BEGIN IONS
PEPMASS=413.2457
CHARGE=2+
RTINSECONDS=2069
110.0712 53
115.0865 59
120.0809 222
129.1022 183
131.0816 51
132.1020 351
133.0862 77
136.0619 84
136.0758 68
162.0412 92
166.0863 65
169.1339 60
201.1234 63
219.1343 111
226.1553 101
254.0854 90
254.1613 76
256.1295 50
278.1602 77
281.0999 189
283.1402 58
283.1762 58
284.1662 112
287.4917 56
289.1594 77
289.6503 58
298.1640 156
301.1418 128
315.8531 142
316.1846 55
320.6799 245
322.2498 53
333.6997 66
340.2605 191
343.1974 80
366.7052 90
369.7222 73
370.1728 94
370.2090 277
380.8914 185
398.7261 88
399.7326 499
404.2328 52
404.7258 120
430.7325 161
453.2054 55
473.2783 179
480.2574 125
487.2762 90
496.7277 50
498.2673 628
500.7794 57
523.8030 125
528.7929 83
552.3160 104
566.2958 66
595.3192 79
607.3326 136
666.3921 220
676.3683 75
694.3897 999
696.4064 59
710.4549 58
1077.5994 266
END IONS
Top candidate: KPGQSPVL
Confidence in the match: 95%
Monoisotopic mass: 824.4756 Da
Error: +1.5 ppm
Share of listed intensity explained: 35%
Cleavages seen: 5 of 7
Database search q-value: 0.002
From protein: Immunoglobulin lambda variable 3-1 (IGLV3-1, P01715)
Location: 57-64
Species: Homo sapiens
Neutral mass: 824.477 Da
Fragment assignments:
  132.1020 y1
  226.1553 b2
  283.1402 internal-PGQ
  283.1762 b3
  289.1594 b6-H2O(2+)
  289.6503 b6-NH3(2+)
  298.1640 b6(2+)
  370.1728 internal-PGQS
  480.2574 b5-H2O
  498.2673 b5
  566.2958 internal-PGQSPV
  595.3192 b6
  666.3921 a7
  694.3897 b7

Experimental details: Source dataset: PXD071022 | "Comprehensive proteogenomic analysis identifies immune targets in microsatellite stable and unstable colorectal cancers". The sample under study is from Homo sapiens. Conditions of this sample: material: primary tumor tissue (colon); clinical group: colorectal adenocarcinoma; extract: HLA class I peptides (W6/32 immunoprecipitation). The workflow contained no protease digestion step. The peptides were measured on Orbitrap Ascend.